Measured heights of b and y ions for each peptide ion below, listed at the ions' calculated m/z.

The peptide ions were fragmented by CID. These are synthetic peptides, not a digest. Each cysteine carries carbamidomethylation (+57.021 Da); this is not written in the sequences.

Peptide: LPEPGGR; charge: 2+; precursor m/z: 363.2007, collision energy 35
175.119	20	y1
211.144	90	b2
289.162	60	y3
306.659	999	y6^2+
340.187	170	b3
386.215	350	y4
515.257	230	y5
612.310	100	y6

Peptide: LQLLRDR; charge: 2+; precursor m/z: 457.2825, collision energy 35
175.119	470	y1
242.150	250	b2
280.169	20	y4^2+
290.146	70	y2
312.713	20	b5^2+
336.711	80	y5^2+
355.234	90	b3
370.227	10	b6^2+
400.741	150	y6^2+
446.247	20	y3
559.331	50	y4
624.419	60	b5
672.415	90	y5
739.446	999	b6

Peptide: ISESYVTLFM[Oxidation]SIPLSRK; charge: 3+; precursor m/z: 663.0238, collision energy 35
201.123	30	b2
417.198	10	b4
547.805	40	y9^2+
580.261	30	b5
600.383	60	y5
604.347	30	y10^2+
654.871	150	y11^2+
704.405	290	y12^2+
785.937	230	y13^2+
829.453	390	y14^2+
893.974	999	y15^2+
937.490	819	y16^2+

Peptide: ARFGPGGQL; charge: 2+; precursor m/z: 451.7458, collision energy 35
132.102	20	y1
228.146	140	b2
260.160	30	y2
317.182	30	y3
322.169	50	b7^2+
375.214	40	b3
386.198	999	b8^2+
432.235	110	b4
471.256	90	y5
528.278	40	y6
529.288	20	b5
586.310	120	b6
643.331	90	b7
675.346	210	y7
771.390	220	b8

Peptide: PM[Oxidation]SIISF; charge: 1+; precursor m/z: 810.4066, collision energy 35
245.095	200	b2
253.118	10	y2
332.127	220	b3
366.202	30	y3
445.212	729	b4
479.286	70	y4
558.296	999	b5
566.318	40	y5
645.328	450	b6
713.354	20	y6

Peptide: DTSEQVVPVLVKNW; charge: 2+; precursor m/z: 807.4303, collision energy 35
319.140	70	y2
433.157	10	b4
447.235	420	y3
527.326	10	y9^2+
546.303	120	y4
561.215	30	b5
591.356	10	y10^2+
648.364	20	b12^2+
655.877	40	y11^2+
659.388	300	y5
660.284	280	b6
699.393	30	y12^2+
705.385	90	b13^2+
749.917	60	y13^2+
758.456	30	y6
759.352	539	b7
855.509	999	y7
856.405	370	b8
954.577	240	y8
955.473	310	b9
1053.646	70	y9
1068.557	130	b10
1167.626	519	b11
1181.704	40	y10
1295.721	30	b12
1409.763	20	b13

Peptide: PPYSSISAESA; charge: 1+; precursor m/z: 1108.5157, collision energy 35
358.176	120	b3
445.208	240	b4
532.240	120	b5
645.324	280	b6
732.356	240	b7
751.347	10	y8
803.393	270	b8
914.410	270	y9
932.436	999	b9
1011.463	100	y10
1019.468	410	b10

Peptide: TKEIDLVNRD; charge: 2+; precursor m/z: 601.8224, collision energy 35
230.150	190	b2
290.146	30	y2
359.193	220	b3
400.232	20	b7^2+
404.189	220	y3
457.253	10	b8^2+
472.277	230	b4
487.251	40	y8^2+
503.257	270	y4
535.304	390	b9^2+
551.299	110	y9^2+
587.304	290	b5
616.341	579	y5
700.388	120	b6
731.368	589	y6
799.456	130	b7
844.452	599	y7
913.499	30	b8
973.495	999	y8